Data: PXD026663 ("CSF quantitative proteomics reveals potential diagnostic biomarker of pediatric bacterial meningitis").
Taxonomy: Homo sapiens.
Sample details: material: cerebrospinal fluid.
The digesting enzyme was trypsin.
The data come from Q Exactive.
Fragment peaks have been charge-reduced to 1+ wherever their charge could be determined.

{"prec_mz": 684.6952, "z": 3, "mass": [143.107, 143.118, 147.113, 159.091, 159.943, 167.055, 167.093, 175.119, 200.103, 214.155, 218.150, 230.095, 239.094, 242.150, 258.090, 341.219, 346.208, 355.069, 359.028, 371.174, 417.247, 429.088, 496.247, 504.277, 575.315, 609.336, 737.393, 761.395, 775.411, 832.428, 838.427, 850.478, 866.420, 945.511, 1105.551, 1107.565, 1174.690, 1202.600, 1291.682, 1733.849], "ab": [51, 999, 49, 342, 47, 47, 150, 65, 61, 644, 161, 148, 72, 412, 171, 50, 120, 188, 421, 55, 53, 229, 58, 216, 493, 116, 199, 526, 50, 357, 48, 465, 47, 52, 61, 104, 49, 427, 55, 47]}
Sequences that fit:
#1 (cam)-LAVTTHGLPC(cam)LAWASAQAK (confidence 0.70)
Precursor neutral mass: 2051.064 Da
Fragment matches:
a1	143.118
y1	147.113
imm(W)	159.091
internal-AQ	200.103
a2	214.155
y2	218.150
internal-PC(cam)-CO	230.095
b2	242.150
internal-PC(cam)	258.090
b3	341.219
y3	346.208
internal-LPC(cam)	371.174
y4	417.247
y5	504.277
y6	575.315
b7	737.393
y7	761.395
y8	832.428
b8	850.478
y9	945.511
y10	1105.551
b10	1107.565
y11	1202.600
b12	1291.682